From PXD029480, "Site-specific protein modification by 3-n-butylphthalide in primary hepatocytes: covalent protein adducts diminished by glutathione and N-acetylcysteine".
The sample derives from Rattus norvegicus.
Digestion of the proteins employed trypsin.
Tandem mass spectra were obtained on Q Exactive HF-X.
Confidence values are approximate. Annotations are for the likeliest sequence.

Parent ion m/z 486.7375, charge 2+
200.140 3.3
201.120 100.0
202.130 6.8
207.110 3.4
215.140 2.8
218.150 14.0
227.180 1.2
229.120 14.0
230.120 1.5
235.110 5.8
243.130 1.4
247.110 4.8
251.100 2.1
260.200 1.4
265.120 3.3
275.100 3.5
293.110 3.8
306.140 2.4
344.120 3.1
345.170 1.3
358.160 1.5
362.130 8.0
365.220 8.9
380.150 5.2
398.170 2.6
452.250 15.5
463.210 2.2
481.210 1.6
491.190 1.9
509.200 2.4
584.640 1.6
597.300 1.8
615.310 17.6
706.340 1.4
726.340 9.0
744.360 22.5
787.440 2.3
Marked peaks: 200.140 y2-H2O | 201.120 a2 | 218.150 y2 | 229.120 b2 | 235.110 internal SF | 358.160 b3 | 365.220 y3 | 398.170 internal YSF | 452.250 y4 | 597.300 y5-H2O | 615.310 y5 | 726.340 y6-H2O | 744.360 y6
Candidate: DLEYSFAK [secure, 99%]
Mods: none
Elemental formula: C45H65N9O15
Monoisotopic mass: 971.4600 Da
Intensity explained: 76%
Cleavages seen: 5 of 7
Taxon: Rattus norvegicus
Measured neutral mass: 971.460 Da
Specificity: one end was not made by the enzyme